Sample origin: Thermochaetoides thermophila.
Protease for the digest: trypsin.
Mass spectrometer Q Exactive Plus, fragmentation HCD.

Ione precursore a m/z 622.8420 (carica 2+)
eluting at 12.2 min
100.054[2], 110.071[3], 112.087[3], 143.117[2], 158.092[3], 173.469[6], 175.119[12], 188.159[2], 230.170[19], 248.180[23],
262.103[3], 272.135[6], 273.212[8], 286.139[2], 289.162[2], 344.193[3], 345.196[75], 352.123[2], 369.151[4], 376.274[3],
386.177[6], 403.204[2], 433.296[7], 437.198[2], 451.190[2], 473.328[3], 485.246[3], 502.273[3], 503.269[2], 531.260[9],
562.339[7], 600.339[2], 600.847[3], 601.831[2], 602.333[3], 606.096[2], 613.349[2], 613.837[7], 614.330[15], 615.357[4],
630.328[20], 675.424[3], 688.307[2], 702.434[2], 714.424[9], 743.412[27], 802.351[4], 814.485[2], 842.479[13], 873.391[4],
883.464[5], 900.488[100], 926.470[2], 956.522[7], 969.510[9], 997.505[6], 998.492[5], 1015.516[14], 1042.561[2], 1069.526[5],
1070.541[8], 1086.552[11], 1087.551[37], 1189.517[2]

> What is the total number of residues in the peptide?
9 residues long.

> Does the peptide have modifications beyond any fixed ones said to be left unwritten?
Yes. The peptide carries the following: a TMT 6/10/11-plex tag on the N-terminus and deamidation on N1.

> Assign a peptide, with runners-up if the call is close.
(tmt)-N(deam)GEVIVNNR
Est. probability: 99%

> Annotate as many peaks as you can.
[(112.09, "imm(R-NH3)"), (158.09, "y1-NH3"), (175.12, "y1"), (230.17, "cleaved tag"), (272.14, "y2-NH3"), (286.14, "GEV internal"), (289.16, "y2"), (345.20, "b1"), (386.18, "y3-NH3"), (403.20, "y3"), (485.25, "y4-NH3"), (502.27, "y4"), (503.27, "a3"), (531.26, "b3"), (602.33, "a4"), (613.84, "p-H2O++"), (614.33, "p-NH3++"), (615.36, "y5"), (630.33, "b4"), (714.42, "y6"), (743.41, "b5"), (814.49, "a6"), (842.48, "b6"), (883.46, "y8-NH3"), (900.49, "y8"), (956.52, "b7")]

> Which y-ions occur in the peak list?
y1, y2, y3, y4, y5, y6 and y8.

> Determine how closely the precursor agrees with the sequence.
Expected m/z 622.8435; deviation -2.3 ppm.

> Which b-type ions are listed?
b1, b3, b4, b5, b6 and b7.